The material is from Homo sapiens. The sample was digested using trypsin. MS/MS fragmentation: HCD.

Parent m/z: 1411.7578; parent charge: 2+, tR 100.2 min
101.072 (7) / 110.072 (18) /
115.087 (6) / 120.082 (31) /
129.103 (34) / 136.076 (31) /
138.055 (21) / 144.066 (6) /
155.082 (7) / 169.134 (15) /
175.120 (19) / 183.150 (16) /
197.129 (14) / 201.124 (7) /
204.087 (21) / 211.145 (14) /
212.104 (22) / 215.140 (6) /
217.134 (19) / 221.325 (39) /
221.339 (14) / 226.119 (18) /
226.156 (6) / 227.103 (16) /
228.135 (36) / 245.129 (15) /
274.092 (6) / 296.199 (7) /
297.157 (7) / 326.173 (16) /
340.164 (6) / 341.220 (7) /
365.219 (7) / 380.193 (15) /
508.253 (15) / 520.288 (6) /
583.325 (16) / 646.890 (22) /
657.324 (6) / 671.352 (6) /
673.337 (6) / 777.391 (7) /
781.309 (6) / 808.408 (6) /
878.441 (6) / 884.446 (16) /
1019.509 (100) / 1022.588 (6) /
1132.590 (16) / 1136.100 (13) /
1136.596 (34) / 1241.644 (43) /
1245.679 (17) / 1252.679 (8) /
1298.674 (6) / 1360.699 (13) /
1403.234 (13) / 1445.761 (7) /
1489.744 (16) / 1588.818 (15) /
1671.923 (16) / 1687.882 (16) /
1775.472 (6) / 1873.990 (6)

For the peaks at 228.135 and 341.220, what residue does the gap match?
It works out to 113.085, which fits leucine or isoleucine (L/I) (residue mass 113.084).

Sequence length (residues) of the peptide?
Length: 25 residues.

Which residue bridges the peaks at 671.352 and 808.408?
The residue matching the gap of 137.056 is histidine (H), residue mass 137.059.

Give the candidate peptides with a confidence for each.
LNIPNPAQTSVVVEDLLPNHSYVFR, very likely

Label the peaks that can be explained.
y1 at 175.120, y5 at 671.352, y6 at 808.408, y8 at 1019.509, y9 at 1132.590, y10 at 1245.679, y11 at 1360.699, y12 at 1489.744, y13 at 1588.818, y14 at 1687.882, y16 at 1873.990, y20²⁺ at 1136.100, y22²⁺ at 1241.644, b2 at 228.135, b3 at 341.220, b14-NH3 at 1445.761, prec-NH3²⁺ at 1403.234, IP-CO internal at 183.150, IP internal at 211.145, PN internal at 212.104, PAQ internal at 297.157, PNPA internal at 380.193, PNPAQ internal at 508.253, imm(Q) at 101.072, imm(H) at 110.072, imm(F) at 120.082, imm(Y) at 136.076, y20²⁺ 13C at 1136.596

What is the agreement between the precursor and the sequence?
Error in ppm: +8.8 (calculated m/z 1411.7454).

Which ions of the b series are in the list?
b2 and b3.

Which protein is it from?
Integrin beta-4 (ITGB4, P16144), residues 1575 to 1599.